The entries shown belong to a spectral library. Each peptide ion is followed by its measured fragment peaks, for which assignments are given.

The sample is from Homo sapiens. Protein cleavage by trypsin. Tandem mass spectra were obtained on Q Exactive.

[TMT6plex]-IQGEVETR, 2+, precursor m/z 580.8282
110.071 151
112.087 94 Imm-R-NH3
115.087 81
116.071 143
136.076 82
144.077 63
158.092 252 y1-NH3
175.119 561 y1
176.159 69
188.160 125
229.118 79 int(EV)
230.170 999 intact tag
232.140 67
259.140 170 y2-NH3
276.166 721 y2
278.159 79
315.130 136 int(QGE)
315.259 252 a1
336.133 69
343.254 281 b1
345.197 86
349.669 62
376.275 81
446.245 86
471.313 217 b2
504.277 158 y4
528.335 166 b3
587.313 87
629.382 229 a4
657.377 720 b4
690.341 119 y6
728.451 103 a5
756.444 243 b5
801.371 107 y7-NH3
818.402 133 y7
885.486 213 b6
931.482 64
985.499 94
1002.520 302
1003.520 499
P(correct): 99%

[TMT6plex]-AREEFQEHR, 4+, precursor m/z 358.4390
110.071 690 Imm-H
112.087 118 Imm-R-NH3
115.086 84
116.071 115
120.081 999 Imm-F
156.076 93
156.592 107 y2(2+)
157.108 55 y1-H2O
158.092 156 y1-NH3
175.119 908 y1
221.103 107
229.157 308 b2(2+)
230.170 249 intact tag
238.162 57
249.098 123
250.628 73
277.140 56
279.681 432
293.678 194 b3(2+)
301.207 102 b1
301.243 78
312.177 349 y2
318.233 75
329.238 163
344.202 855
370.171 77
387.197 73
417.736 231
423.208 73 y3-H2O
440.248 195
440.281 87 b2-NH3
441.220 81 y3
481.766 60
532.283 54
534.242 55
541.321 96
552.252 104 y4-NH3
560.315 54
569.323 108 b3-NH3
698.364 93 b4-NH3
P(correct): 99%

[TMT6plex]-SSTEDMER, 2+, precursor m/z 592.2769
110.071 106
112.087 127 Imm-R-NH3
115.086 133
116.070 185
158.092 228 y1-NH3
173.149 91
175.119 999 y1
186.153 81
226.118 140
227.102 130
230.170 609 intact tag
269.124 134
287.134 114 y2-NH3
289.207 86 a1
317.201 133 b1
359.212 127
376.238 90 a2
384.187 191
404.233 106 b2
435.201 480 y3
473.328 102
487.271 302 b3-H2O
505.281 116 b3
530.313 88
550.228 118 y4
558.307 355
606.329 76 a4
626.326 84
634.323 174 b4
677.363 79
749.349 847 b5
783.419 113
825.421 89
880.388 80 b6
1011.400 82
1027.409 103
1028.411 111
1028.523 123
1029.423 180
1029.510 130
P(correct): 99%